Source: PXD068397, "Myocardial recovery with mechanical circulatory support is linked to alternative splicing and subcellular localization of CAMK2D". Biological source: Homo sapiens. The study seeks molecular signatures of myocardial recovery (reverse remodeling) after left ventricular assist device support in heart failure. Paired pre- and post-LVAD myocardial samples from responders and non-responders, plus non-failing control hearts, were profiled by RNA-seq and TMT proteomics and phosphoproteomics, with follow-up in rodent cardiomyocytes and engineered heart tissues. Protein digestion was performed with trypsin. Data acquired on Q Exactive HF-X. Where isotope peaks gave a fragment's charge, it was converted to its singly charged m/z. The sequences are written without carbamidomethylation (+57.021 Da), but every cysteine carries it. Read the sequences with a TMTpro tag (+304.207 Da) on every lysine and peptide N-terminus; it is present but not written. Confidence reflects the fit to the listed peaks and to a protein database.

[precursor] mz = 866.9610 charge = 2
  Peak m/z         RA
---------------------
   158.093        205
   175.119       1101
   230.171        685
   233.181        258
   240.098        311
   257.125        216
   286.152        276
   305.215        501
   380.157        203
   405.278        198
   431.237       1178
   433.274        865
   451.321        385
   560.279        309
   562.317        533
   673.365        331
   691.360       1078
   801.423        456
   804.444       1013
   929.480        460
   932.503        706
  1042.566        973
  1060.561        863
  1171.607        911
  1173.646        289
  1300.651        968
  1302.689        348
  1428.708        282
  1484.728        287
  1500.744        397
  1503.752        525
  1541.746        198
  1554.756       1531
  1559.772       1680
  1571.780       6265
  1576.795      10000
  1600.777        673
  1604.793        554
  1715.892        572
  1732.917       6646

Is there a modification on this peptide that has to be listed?
None to report.

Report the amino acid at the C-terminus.
R (arginine).

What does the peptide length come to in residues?
Residue count: 11.

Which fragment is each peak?
* 175.119 = y_1
* 431.237 = y_3
* 560.279 = y_4
* 673.365 = y_5
* 801.423 = y_6
* 929.480 = y_7
* 1042.566 = y_8
* 1171.607 = y_9
* 1300.651 = y_10
* 433.274 = b_1
* 562.317 = b_2
* 691.360 = b_3
* 804.444 = b_4
* 932.503 = b_5
* 1060.561 = b_6
* 1173.646 = b_7
* 1302.689 = b_8
* 158.093 = y_1-NH3
* 286.152 = y_2-NH3
* 405.278 = a_1
* 1732.917 = p
* 305.215 = tag ion

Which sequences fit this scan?
QEELQQLEQQR, high

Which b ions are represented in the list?
b1, b2, b3, b4, b5, b6, b7 and b8.

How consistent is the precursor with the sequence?
Referenced to the computed m/z of 866.9611, the error is -0.1 ppm.

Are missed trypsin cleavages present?
No.